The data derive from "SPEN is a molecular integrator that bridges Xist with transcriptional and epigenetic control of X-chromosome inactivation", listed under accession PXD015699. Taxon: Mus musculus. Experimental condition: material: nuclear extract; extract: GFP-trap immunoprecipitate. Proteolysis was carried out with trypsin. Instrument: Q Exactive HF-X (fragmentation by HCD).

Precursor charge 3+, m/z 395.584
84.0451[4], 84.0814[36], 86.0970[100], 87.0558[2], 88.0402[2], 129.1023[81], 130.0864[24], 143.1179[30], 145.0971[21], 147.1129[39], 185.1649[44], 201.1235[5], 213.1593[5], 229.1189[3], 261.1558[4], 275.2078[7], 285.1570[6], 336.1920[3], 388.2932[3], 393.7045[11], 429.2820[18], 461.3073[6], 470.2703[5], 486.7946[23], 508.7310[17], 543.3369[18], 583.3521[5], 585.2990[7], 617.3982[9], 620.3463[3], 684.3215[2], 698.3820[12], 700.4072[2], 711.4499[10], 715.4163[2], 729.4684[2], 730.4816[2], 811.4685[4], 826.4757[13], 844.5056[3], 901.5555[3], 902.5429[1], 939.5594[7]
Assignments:
- 147.1129: y1
- 275.2078: y2
- 388.2932: y3
- 429.2820: y7 2+
- 486.7946: y8 2+
- 543.3369: y9 2+
- 213.1593: b2
- 129.1023: y1-H2O
- 130.0864: y1-NH3
- 185.1649: a2
- 201.1235: internal ID-CO
- 229.1189: internal ID
- 470.2703: internal LRAE
- 84.0451: immonium E-H2O
- 84.0814: immonium K-NH3
- 86.0970: immonium L/I
- 88.0402: immonium D
Best hit: VIDLRAELKK
Match confidence: very strong, 99%
Competing matches: nothing close
Modified residues: none; Intensity explained: 69%; Backbone bonds with an ion: 6 of 9; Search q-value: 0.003; Precursor neutral mass: 1183.730 Da; Residues whose order the peaks leave open: L4-E7